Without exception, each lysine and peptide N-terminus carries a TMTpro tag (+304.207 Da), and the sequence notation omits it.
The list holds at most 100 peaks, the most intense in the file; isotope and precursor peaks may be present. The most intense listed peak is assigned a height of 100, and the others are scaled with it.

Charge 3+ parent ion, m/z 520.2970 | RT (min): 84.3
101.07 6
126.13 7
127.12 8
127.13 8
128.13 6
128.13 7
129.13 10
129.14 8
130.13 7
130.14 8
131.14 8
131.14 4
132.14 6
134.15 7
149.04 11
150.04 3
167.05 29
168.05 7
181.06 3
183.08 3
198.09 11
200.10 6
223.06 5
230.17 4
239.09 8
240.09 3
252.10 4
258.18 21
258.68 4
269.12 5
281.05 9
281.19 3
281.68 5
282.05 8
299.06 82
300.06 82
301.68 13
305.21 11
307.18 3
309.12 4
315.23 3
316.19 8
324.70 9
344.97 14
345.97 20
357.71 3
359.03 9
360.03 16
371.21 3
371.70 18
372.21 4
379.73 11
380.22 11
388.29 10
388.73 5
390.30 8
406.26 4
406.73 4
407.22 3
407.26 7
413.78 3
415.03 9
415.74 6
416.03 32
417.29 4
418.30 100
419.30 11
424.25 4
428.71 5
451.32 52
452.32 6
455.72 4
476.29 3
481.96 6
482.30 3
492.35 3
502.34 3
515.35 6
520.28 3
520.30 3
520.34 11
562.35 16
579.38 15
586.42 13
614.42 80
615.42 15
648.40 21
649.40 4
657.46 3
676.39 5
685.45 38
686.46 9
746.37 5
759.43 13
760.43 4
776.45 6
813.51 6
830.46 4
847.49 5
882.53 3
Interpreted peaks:
101.07  immonium Q
126.13  reporter
127.12  reporter
127.13  reporter
128.13  reporter
128.13  reporter
129.13  reporter
129.14  reporter
130.13  reporter
130.14  reporter
131.14  reporter
131.14  reporter
132.14  reporter
134.15  reporter
281.68  y2-NH3(2+)
305.21  cleaved tag
324.70  y3-H3PO4(2+)
388.73  y4-H3PO4(2+)
390.30  a1
418.30  b1
419.30  b1 isotope
424.25  y5-H3PO4(2+)
428.71  y4-H2O(2+)
451.32  y1
452.32  y1 isotope
515.35  b2
562.35  y2-NH3
579.38  y2
586.42  a3
614.42  b3
615.42  b3 isotope
648.40  y3-H3PO4
649.40  y3-H3PO4 isotope
657.46  a4
685.45  b4
686.46  b4 isotope
746.37  y3
776.45  y4-H3PO4
813.51  b5
847.49  y5-H3PO4
882.53  b6-H3PO4
Possible identities:
  LPVAQS[+79.9663]QK (very high, 99%)
Mods: phosphorylation on S6
Molecular formula: C54[13C]14H118N13[15N]4O21P
Error: -5.5 ppm
Share of listed intensity explained: 48%
Bonds covered: 7 of 7
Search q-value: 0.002
Observed mass: 1557.869 Da

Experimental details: Sample conditions: fraction: 5. Enzyme used for proteolysis: trypsin. Which fragmentation method? HCD.